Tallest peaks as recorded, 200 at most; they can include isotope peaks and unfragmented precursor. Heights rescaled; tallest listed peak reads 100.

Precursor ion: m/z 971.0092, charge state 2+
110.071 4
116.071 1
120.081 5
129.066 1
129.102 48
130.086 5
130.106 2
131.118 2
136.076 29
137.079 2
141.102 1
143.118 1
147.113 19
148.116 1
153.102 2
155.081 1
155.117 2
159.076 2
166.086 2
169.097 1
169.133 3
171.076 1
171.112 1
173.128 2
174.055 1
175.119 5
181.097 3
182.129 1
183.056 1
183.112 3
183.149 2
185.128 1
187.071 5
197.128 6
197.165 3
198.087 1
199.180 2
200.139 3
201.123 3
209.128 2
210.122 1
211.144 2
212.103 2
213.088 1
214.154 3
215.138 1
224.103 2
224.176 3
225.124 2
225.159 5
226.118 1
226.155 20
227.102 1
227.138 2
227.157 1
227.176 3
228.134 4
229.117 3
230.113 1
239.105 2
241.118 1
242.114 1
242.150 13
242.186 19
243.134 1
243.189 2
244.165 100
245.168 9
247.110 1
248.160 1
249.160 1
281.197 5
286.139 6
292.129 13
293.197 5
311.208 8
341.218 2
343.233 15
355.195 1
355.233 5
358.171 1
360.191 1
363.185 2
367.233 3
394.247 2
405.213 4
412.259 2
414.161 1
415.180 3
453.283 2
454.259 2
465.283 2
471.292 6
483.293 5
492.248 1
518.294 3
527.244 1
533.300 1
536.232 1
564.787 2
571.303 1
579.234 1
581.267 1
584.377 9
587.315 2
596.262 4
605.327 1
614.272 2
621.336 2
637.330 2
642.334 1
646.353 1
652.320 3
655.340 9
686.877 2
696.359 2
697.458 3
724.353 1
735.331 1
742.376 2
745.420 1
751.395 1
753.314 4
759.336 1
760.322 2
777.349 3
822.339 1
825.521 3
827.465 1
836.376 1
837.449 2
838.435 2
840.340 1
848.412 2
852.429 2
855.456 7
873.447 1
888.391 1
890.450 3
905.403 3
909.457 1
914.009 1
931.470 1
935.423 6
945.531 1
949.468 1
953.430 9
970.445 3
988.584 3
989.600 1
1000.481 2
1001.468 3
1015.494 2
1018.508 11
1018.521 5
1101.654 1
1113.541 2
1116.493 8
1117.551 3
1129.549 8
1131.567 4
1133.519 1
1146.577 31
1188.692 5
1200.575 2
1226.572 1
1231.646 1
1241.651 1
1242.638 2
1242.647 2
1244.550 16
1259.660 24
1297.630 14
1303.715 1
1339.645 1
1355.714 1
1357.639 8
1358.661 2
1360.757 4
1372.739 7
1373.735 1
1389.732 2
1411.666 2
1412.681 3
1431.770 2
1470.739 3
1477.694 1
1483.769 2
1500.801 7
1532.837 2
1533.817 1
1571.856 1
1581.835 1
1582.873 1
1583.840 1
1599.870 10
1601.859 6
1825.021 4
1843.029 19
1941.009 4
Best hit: KLDNPTSNMDTLTHLLK
Posterior probability: 0.90
Also possible: none
Chemical formula: C83H141N23O28S
Precursor error: +0.1 ppm
Bonds covered: 5 of 16
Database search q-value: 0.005
Neutral mass: 1940.004 Da
Order not fixed by the main ion series: K1-L2, D3-N4, P5-M9, T11-L16
Annotation:
110.07 → H immonium
129.10 → y1-H2O
130.09 → y1-NH3
130.11 → y1-H2O M+1
147.11 → y1
148.12 → y1 M+1
224.18 → b2-H2O
225.16 → b2-NH3
242.19 → b2
243.19 → b2 M+1
652.32 → b6-NH3
825.52 → y7
852.43 → b8-H2O
1001.47 → b9
1116.49 → b10
1470.74 → y13
1941.01 → p

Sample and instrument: The study's record names Spodoptera frugiperda and Trichoplusia ni. The digest was prepared with trypsin. Fragment peaks have been charge-reduced to 1+ wherever their charge could be determined.